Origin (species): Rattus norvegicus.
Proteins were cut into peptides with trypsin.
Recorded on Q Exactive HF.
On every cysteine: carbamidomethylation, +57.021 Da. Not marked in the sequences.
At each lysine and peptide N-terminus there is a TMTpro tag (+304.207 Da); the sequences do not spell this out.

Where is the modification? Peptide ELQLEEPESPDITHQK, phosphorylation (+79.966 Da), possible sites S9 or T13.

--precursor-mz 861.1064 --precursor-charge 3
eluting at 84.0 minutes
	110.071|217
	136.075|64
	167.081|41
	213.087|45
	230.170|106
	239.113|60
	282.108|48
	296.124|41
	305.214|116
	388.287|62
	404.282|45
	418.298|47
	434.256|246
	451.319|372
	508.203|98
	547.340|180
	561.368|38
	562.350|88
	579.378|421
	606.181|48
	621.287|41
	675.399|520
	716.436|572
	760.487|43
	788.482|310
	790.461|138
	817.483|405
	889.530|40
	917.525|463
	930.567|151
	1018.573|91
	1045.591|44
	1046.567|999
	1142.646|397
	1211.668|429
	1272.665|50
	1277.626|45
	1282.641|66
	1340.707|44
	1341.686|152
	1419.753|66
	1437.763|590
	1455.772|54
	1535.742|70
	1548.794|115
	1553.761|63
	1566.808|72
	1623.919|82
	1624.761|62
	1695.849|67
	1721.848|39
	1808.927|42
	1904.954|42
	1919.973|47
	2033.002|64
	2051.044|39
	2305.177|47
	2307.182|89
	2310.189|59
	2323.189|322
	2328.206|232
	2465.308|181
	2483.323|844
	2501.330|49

The modification is on S9: ELQLEEPES[Phospho]PDITHQK. The signal assigned to y4 at 817.483, y5 at 930.567 and y7 at 1142.646 is compatible with S9 and not with T13.

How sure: almost certain
Fragment assignments: 110.071 H immonium, 213.087 int(PD), 239.113 int(TH), 305.214 whole tag, 434.256 b1, 451.319 y1, 547.340 b2, 561.368 y2-H2O, 562.350 y2-NH3, 579.378 y2, 606.181 int(PES[Phospho]PD), 675.399 b3, 716.436 y3, 760.487 a4, 788.482 b4, 817.483 y4, 889.530 a5, 917.525 b5, 930.567 y5, 1018.573 a6, 1045.591 y6, 1046.567 b6, 1142.646 y7, 1211.668 y8-H3PO4, 1272.665 b8, 1340.707 y9-H3PO4, 1341.686 b9-H3PO4, 1437.763 y10-H3PO4, 1535.742 y10, 1553.761 b11-H3PO4, 1566.808 y11-H3PO4, 1695.849 y12-H3PO4, 1808.927 y13-H3PO4, 1904.954 b14-H3PO4, 2033.002 b15-H3PO4